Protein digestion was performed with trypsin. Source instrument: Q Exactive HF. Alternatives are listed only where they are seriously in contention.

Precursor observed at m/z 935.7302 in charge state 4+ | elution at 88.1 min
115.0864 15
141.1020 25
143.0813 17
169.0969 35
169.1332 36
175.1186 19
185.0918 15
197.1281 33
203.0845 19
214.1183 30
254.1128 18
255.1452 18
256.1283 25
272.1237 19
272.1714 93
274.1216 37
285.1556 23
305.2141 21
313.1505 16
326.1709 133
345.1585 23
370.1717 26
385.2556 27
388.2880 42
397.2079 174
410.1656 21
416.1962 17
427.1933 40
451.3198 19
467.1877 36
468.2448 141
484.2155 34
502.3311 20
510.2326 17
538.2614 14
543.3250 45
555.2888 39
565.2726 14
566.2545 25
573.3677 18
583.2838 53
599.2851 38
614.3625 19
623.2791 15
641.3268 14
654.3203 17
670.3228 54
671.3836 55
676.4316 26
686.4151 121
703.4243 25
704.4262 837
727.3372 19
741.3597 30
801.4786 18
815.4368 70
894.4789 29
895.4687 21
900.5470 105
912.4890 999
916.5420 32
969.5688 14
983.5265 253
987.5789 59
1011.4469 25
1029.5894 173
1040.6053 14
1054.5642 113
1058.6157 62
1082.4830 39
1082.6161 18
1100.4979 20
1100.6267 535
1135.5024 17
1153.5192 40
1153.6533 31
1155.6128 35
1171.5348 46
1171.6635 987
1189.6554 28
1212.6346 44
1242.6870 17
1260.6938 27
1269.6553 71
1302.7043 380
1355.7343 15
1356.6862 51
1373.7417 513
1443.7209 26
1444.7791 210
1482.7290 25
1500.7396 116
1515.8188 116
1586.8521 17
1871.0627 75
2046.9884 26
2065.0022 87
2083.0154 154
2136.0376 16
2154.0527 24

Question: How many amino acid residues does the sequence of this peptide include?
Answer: A total of 40 residues.

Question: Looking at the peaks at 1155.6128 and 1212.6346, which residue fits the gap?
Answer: Gap: 57.0218 | Match: glycine (G) | Residue mass: 57.0215

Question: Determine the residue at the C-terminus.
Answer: It is arginine (R).

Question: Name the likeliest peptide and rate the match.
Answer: (+42.01)-AASK(+304.21)PVEAAMAAAAAPASGNGVGSSGGTAAPGSGAGTLPR
Probability correct: 99%

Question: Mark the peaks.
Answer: 115.0864 int. AA-CO; 141.1020 int. AP-CO; 143.0813 int. AA; 169.0969 int. AP; 169.1332 int. PV-CO; 175.1186 y1; 185.0918 b2; 197.1281 int. PV; 203.0845 int. AM; 214.1183 int. AAA; 254.1128 b3-H2O; 255.1452 y2-NH3; 256.1283 int. PAS; 272.1237 b3; 272.1714 y2; 274.1216 int. AAM; 285.1556 int. AAAA; 305.2141 tag ion; 313.1505 int. PASG; 326.1709 int. PVE; 345.1585 int. AAMA; 370.1717 int. PGSGA; 385.2556 y3; 397.2079 int. PVEA; 427.1933 int. PASGN; 468.2448 int. PVEAA; 484.2155 int. PASGNG; 543.3250 y5; 599.2851 int. PVEAAM; 614.3625 y6; 671.3836 y7; 676.4316 a4; 686.4151 b4-H2O; 704.4262 b4; 801.4786 b5; 815.4368 y9; 894.4789 y10-H2O; 895.4687 y10-NH3; 900.5470 b6; 912.4890 y10; 983.5265 y11; 1029.5894 b7; 1054.5642 y12; 1082.6161 b8-H2O; 1100.6267 b8; 1153.6533 b9-H2O; 1155.6128 y13; 1171.6635 b9; 1212.6346 y14; 1269.6553 y15; 1302.7043 b10; 1355.7343 b11-H2O; 1356.6862 y16; 1373.7417 b11; 1443.7209 y17; 1444.7791 b12; 1482.7290 y18-H2O; 1500.7396 y18; 1515.8188 b13; 1586.8521 b14; 2065.0022 y25-H2O; 2083.0154 y25; 2136.0376 y26-H2O; 2154.0527 y26

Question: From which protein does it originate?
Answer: Mitochondrial import receptor subunit TOM70 (Tomm70, Q75Q39), residues 2 to 41 (shared; other genes: 1).